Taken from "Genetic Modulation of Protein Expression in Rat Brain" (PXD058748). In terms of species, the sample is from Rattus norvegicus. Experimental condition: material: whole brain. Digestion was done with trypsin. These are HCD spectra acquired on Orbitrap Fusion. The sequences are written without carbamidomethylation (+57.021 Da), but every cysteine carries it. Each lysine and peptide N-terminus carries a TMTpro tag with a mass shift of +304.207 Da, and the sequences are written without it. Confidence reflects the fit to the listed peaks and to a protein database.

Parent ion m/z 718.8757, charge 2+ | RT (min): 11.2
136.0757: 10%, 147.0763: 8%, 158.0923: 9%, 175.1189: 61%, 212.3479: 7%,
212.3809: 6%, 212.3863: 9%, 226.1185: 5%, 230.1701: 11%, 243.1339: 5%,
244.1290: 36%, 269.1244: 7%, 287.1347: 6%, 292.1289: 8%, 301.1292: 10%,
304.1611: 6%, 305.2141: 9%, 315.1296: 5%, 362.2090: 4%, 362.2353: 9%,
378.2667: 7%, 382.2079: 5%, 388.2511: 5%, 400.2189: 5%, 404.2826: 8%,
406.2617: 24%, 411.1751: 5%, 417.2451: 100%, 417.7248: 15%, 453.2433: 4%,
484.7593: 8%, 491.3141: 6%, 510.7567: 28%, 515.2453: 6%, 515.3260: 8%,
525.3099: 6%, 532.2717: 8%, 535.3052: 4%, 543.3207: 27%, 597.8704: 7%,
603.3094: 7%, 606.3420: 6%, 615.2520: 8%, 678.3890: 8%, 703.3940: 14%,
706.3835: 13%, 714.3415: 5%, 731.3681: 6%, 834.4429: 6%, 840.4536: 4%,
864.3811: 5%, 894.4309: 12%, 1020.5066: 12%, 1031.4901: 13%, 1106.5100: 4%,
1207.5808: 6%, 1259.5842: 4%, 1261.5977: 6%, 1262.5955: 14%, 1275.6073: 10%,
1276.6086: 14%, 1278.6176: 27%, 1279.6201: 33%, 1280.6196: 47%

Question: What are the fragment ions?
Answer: 175.1189 (y1); 304.1611 (y2); 417.2451 (y3); 532.2717 (y4); 603.3094 (y5); 731.3681 (y6); 894.4309 (y7); 1031.4901 (y8); 406.2617 (b1); 543.3207 (b2); 706.3835 (b3); 834.4429 (b4); 417.7248 (b4²⁺); 453.2433 (b5²⁺); 1020.5066 (b6); 510.7567 (b6²⁺); 158.0923 (y1-NH3); 287.1347 (y2-NH3); 400.2189 (y3-NH3); 515.2453 (y4-NH3); 714.3415 (y6-NH3); 525.3099 (b2-H2O); 378.2667 (a1); 515.3260 (a2); 678.3890 (a3); 243.1339 (int IE); 292.1289 (int YQ); 301.1292 (int HY); 315.1296 (int QAD); 136.0757 (immonium Y); 305.2141 (whole tag)

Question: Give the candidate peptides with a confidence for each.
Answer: THYQADIER
Assignment confidence: very strong, 99%
Other candidates: none